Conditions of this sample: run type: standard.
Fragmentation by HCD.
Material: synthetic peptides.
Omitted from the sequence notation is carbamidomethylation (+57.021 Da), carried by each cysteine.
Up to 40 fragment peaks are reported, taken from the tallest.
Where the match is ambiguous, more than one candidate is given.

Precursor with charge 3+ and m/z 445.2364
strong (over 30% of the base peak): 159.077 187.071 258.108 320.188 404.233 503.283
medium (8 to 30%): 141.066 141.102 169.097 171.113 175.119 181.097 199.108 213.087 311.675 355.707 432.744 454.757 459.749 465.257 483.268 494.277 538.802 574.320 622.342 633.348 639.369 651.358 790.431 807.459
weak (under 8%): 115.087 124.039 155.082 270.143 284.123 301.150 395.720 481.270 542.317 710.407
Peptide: GEAAPTPAPGPGRR
Est. probability: 0.99
Modified residues: none
Elemental formula: C56H92N20O18
Calculated mass: 1332.6898 Da
Share of listed intensity explained: 86%
Cleavages seen: 9 of 13
Neutral mass: 1332.687 Da
Marked peaks:
m/z 141.102: internal-AP-CO
m/z 155.082: internal-PG
m/z 159.077: a2
m/z 169.097: internal-AP
m/z 171.113: internal-PT-CO
m/z 175.119: y1
m/z 181.097: internal-PT-H2O
m/z 187.071: b2
m/z 199.108: internal-PT
m/z 258.108: b3
m/z 270.143: internal-APT
m/z 311.675: y6-NH3++
m/z 320.188: y6++
m/z 355.707: y7++
m/z 395.720: y8-NH3++
m/z 404.233: y8++
m/z 454.757: y9++
m/z 465.257: internal-PGPGR
m/z 494.277: y10-H2O++
m/z 503.283: y10++
m/z 538.802: y11++
m/z 542.317: y5
m/z 574.320: y12++
m/z 622.342: y6-NH3
m/z 639.369: y6
m/z 710.407: y7
m/z 790.431: y8-NH3
m/z 807.459: y8